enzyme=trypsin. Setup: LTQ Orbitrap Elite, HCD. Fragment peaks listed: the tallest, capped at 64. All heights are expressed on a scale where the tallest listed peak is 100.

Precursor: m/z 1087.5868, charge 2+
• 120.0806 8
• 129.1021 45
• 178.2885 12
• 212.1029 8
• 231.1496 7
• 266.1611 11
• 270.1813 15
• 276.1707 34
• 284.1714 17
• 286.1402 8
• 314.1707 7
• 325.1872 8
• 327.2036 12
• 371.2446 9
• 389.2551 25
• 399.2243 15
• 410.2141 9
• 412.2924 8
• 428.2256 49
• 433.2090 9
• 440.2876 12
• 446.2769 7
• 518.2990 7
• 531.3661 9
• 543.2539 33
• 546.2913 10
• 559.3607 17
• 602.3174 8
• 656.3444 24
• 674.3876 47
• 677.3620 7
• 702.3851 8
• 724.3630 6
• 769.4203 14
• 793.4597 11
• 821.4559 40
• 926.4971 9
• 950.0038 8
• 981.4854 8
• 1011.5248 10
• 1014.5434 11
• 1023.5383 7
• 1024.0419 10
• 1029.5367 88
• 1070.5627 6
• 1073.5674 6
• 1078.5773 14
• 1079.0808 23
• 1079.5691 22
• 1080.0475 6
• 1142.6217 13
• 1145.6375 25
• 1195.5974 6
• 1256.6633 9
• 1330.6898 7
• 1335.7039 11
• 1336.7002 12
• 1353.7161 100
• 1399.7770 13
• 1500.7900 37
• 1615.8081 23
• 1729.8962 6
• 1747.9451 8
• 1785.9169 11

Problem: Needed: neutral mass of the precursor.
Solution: The expression (m/z − 1.00728) × 2 evaluates to 2173.159 Da.

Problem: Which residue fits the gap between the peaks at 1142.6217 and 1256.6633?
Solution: The gap equals 114.0416 and corresponds to asparagine (N), which has a residue mass of 114.0429.

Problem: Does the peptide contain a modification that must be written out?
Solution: Negative.

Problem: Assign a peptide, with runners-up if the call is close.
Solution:
1. FKLGLDFPNLPYLIDGSHK [confident]

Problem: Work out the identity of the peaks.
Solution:
immonium F: 120.0806
y1-18: 129.1021
internal PN: 212.1029
y2-18: 266.1611
b2: 276.1707
y2: 284.1714
internal GLD: 286.1402
internal PNL: 325.1872
b3-18: 371.2446
b3: 389.2551
internal LGLD: 399.2243
y4-18: 410.2141
internal KLGL: 412.2924
y4: 428.2256
internal GLDF: 433.2090
b4: 446.2769
a5: 531.3661
y5: 543.2539
b5: 559.3607
internal PYLID: 602.3174
b6: 674.3876
y12^2+: 677.3620
y7: 769.4203
a7: 793.4597
b7: 821.4559
y17^2+: 950.0038
y9-18: 1011.5248
y9: 1029.5367
prec-18^2+: 1078.5773
prec-17^2+: 1079.0808
y10: 1142.6217
b10: 1145.6375
y11: 1256.6633
y12-18: 1335.7039
y12-17: 1336.7002
y12: 1353.7161
y13: 1500.7900
y14: 1615.8081
y16: 1785.9169

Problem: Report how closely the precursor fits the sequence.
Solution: m/z (calc) = 1087.5859; error = +0.9 ppm.

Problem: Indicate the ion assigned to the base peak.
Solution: What appears at m/z 1353.7161 is y12, namely the last 12 residues (PNLPYLIDGSHK), charge 1+.

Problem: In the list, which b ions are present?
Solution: b2, b3, b4, b5, b6, b7 and b10.